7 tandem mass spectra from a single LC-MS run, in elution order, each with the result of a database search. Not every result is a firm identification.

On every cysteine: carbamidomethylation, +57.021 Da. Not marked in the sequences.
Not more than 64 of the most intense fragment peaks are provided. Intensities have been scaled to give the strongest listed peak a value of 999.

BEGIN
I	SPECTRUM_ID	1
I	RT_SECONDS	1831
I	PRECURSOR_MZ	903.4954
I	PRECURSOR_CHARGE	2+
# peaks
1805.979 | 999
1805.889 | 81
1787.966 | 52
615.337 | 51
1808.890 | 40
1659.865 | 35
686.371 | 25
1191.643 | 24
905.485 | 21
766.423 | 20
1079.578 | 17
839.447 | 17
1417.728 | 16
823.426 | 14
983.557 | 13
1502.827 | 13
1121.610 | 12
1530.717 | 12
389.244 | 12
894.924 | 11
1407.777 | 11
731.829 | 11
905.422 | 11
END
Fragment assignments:
- y3 +IEK, 389.244
- y5 +PE, 615.337
- y6 +A, 686.371
- y7 +H, 823.426
- y9 +KQ, 1079.578
- y12 +NTI, 1407.777
- b9, 983.557
- b11 +HA, 1191.643
- b13 +PE, 1417.728
- b15 +IE, 1659.865
- precursor, 1805.979
Peptide candidates:
- LGVENTIKQHAPEIEK, 90%
PTMs: none; Theoretical neutral mass: 1804.9683 Da; Protein match: NifU family protein (D1631_07335, A0A3M7TFJ0); Position in protein: 62-77

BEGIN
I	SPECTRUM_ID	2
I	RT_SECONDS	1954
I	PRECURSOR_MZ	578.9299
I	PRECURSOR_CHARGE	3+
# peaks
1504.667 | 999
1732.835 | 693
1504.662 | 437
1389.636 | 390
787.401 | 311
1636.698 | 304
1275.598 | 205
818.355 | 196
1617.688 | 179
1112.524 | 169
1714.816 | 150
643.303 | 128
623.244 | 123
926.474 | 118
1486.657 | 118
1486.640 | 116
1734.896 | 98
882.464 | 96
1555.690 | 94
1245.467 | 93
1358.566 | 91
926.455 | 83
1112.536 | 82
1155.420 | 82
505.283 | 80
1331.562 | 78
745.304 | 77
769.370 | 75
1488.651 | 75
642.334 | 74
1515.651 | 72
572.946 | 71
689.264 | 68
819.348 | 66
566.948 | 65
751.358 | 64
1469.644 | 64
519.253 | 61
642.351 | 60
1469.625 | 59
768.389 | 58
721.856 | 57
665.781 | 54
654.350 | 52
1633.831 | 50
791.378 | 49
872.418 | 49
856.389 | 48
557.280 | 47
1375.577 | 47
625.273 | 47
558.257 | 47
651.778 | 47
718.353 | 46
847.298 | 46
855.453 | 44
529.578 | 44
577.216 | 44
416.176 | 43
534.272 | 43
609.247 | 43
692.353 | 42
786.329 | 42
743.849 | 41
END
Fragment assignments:
- y4, 505.283
- y5 +H, 642.334
- y7 +HF, 926.474
- y9 +GE, 1112.536
- y10 +Y, 1275.598
- y11 +N, 1389.636
- y12 +D, 1504.662
- y13(2+) +M, 818.355
- b5, 623.244
- y8-H2O(2+), 519.253
- y12-H2O, 1486.657
- y13-H2O, 1617.688
- b13-NH3(2+), 786.329
- internal FHM, 416.176
Peptide candidates:
- VMDNYGEHFHMNIK, 99%
PTMs: none; Theoretical neutral mass: 1733.7654 Da; Protein match: GMP synthase [glutamine-hydrolyzing] (guaA, A0A3M7LCH9); Position in protein: 258-271

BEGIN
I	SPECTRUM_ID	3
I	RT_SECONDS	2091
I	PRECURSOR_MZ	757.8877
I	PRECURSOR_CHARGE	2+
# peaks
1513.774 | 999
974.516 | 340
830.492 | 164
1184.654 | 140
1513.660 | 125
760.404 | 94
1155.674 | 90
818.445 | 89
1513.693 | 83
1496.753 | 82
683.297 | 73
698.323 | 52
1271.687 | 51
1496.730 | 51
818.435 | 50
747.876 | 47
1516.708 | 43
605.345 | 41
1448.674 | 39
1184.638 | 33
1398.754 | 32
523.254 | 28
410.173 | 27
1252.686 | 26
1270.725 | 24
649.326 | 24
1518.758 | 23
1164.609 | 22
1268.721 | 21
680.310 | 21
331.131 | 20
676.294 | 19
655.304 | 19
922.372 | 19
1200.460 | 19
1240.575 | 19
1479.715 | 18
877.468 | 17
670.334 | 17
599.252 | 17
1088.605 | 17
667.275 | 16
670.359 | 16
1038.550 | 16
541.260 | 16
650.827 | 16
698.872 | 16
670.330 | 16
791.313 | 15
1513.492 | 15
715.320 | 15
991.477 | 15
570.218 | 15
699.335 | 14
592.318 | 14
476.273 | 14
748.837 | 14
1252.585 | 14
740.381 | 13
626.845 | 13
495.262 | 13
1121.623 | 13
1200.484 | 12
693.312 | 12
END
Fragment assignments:
- y4, 476.273
- y8, 877.468
- y9 +P, 974.516
- y11 +PL, 1184.654
- y12 +S, 1271.687
- b5, 541.260
- b5-H2O, 523.254
Peptide candidates:
- ENSPLPTNSVTDIK, 90%
PTMs: none; Theoretical neutral mass: 1513.7624 Da

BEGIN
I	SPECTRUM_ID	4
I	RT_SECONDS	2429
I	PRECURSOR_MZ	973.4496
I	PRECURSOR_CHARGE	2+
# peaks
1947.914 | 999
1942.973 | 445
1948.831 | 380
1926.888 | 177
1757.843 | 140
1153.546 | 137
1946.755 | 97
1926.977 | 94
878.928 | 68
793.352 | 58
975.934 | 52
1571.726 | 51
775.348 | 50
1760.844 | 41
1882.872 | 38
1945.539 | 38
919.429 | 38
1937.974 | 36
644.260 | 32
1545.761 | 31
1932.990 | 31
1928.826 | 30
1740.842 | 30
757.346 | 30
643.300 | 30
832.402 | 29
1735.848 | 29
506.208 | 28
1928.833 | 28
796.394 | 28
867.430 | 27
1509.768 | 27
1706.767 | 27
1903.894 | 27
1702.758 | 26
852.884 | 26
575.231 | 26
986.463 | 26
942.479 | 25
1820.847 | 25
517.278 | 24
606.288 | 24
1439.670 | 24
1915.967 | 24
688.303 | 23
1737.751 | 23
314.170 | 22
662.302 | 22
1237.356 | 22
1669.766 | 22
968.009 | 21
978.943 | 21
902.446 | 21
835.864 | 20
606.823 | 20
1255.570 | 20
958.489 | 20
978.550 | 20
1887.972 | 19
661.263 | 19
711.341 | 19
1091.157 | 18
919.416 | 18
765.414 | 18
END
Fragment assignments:
- y4, 517.278
- y6 +WE, 832.402
- y7 +S, 919.429
- y9 +PH, 1153.546
- y13, 1571.726
- b4, 506.208
- b7 +SSL, 793.352
- b5-H2O, 575.231
- b7-H2O, 775.348
Peptide candidates:
- STWMSSLPHSWENQQK, 90%
PTMs: none; Theoretical neutral mass: 1944.8788 Da

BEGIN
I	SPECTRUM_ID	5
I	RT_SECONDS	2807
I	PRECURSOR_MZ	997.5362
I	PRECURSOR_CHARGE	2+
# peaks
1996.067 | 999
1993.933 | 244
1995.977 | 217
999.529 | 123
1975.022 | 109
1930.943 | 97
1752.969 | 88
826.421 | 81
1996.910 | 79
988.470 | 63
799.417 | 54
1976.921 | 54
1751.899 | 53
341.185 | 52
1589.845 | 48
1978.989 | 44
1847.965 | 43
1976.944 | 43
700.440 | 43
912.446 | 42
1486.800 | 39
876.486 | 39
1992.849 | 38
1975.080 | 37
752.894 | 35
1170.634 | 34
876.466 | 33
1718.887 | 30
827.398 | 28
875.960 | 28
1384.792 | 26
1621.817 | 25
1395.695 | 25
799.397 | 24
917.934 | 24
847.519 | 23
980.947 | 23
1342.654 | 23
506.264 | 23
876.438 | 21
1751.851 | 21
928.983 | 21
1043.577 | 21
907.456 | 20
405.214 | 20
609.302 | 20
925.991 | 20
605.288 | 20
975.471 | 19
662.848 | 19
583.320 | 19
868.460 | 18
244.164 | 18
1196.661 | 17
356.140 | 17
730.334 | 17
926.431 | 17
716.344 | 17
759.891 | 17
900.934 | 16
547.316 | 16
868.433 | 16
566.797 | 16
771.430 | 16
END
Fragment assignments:
- y2 +PK, 244.164
- y6, 700.440
- y7 +F, 847.519
- y14, 1589.845
- y15 +E, 1718.887
- b3 +FKE, 405.214
- b4 +T, 506.264
- b7 +GHV, 799.417
- b13(2+), 752.894
- b14(2+) +F, 826.421
- b15(2+) +V, 875.960
- b16 +P, 1847.965
- b15(2+)+i, 876.466
Peptide candidates:
- FKETGHVNAYFPLFVPK, 90%
PTMs: none; Theoretical neutral mass: 1993.0462 Da; Protein match: Proline--tRNA ligase (proS, A0A3M7TMM7); Position in protein: 55-71

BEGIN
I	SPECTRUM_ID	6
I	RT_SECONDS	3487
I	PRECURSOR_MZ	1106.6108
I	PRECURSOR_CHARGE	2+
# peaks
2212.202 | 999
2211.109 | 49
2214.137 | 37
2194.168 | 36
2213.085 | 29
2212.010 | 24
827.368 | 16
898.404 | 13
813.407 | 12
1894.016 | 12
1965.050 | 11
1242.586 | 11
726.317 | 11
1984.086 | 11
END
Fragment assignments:
- y17, 1984.086
- b16, 1894.016
- b17 +A, 1965.050
- precursor, 2212.202
Peptide candidates:
- IDAINNLKDLQHYLLEATK, 60%

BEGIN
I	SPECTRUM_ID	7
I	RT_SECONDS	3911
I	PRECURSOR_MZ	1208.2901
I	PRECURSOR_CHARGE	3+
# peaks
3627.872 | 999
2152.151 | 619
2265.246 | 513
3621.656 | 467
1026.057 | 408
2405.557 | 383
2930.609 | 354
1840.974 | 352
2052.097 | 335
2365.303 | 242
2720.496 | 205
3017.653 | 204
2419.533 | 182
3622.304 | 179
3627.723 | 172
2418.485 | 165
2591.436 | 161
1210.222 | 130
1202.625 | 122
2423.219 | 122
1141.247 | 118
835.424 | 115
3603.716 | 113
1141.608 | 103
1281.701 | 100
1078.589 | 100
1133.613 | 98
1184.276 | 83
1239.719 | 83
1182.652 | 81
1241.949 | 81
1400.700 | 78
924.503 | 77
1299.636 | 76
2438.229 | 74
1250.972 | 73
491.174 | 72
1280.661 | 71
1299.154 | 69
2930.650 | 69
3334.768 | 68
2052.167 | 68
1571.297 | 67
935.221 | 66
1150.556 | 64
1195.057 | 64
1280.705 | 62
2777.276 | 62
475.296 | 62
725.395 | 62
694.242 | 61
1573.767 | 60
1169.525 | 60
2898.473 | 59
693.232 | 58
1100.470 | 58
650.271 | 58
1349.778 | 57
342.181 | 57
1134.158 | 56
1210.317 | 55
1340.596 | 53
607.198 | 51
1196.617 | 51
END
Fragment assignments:
- y4, 475.296
- y6 +SY, 725.395
- y16, 1840.974
- y18(2+) +PL, 1026.057
- y19 +T, 2152.151
- y20 +L, 2265.246
- y21(2+) +V, 1182.652
- y23 +NL, 2591.436
- y24 +E, 2720.496
- y26 +PL, 2930.609
- y27 +S, 3017.653
- y30 +SDD, 3334.768
- b5, 491.174
- b7 +DS, 693.232
- b27, 2898.473
- b13-H2O, 1340.596
- precursor-NH3(3+), 1202.625
Peptide candidates:
- SNSSDDSPLENLVLTPLPDGTYKELLVSYNLTK, 90%
PTMs: none; Theoretical neutral mass: 3621.8302 Da

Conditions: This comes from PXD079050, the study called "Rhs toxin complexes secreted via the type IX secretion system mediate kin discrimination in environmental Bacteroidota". This one is from Chryseobacterium nematophagum. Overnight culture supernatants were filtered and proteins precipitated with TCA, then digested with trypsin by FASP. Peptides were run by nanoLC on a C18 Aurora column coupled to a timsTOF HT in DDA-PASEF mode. The peptides result from digestion with trypsin. The experiment used timsTOF HT as its mass spectrometer.